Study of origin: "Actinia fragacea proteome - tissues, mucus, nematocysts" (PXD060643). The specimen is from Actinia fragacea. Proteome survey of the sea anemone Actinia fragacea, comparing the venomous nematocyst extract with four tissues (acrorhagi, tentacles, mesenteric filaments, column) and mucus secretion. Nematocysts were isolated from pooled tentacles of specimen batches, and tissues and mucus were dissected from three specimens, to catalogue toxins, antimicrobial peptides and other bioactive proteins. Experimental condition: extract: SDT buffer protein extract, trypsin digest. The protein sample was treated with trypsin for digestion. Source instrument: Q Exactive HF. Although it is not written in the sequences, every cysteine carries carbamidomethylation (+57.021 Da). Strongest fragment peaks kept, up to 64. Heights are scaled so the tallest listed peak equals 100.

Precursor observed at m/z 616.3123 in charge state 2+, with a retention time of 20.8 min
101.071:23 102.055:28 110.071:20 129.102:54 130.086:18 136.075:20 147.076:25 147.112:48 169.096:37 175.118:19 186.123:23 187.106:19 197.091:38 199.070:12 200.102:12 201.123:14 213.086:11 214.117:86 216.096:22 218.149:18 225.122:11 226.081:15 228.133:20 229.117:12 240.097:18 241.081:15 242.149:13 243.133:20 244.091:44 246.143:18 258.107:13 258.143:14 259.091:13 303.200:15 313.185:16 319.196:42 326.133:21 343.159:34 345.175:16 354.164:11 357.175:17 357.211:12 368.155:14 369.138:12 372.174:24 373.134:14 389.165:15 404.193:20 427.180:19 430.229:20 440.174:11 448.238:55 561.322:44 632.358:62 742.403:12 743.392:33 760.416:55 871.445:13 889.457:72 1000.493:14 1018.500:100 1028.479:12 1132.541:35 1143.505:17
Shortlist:
#1 VNEEQAIETAK - 99%
Formula: C51H86N14O21; Calculated mass: 1230.6092 Da; Error: +0.7 ppm; Intensity explained: 72%; Source protein: Ubiquitin-conjugating enzyme E2 N (LOC116301426, A0A6P8IHZ7); Protein positions: 132-142
Fragment matches:
ion	m/z
y9	1018.500
b2	214.117
y8	889.457
y6	632.358
y4	448.238
y7	760.416
y1-H2O	129.102
y1	147.112
internal NE	244.091
y5	561.322
y3	319.196
b2-NH3	197.091
y10	1132.541
b3	343.159
y7-NH3	743.392
E immonium	102.055
a2	186.123
Q immonium	101.071
internal NE-CO	216.096
b3-NH3	326.133
y4-H2O	430.229
internal IE	243.133
y1-NH3	130.086
internal EQ-H2O	240.097
y2	218.149
internal QAI	313.185
internal NE-H2O	226.081
internal EE-H2O	241.081
y2-NH3	201.123
internal NEE	373.134
y9-H2O	1000.493
y8-H2O	871.445
internal EQ	258.107
internal EE	259.091
internal QA	200.102
y7-H2O	742.403
internal IE-H2O	225.122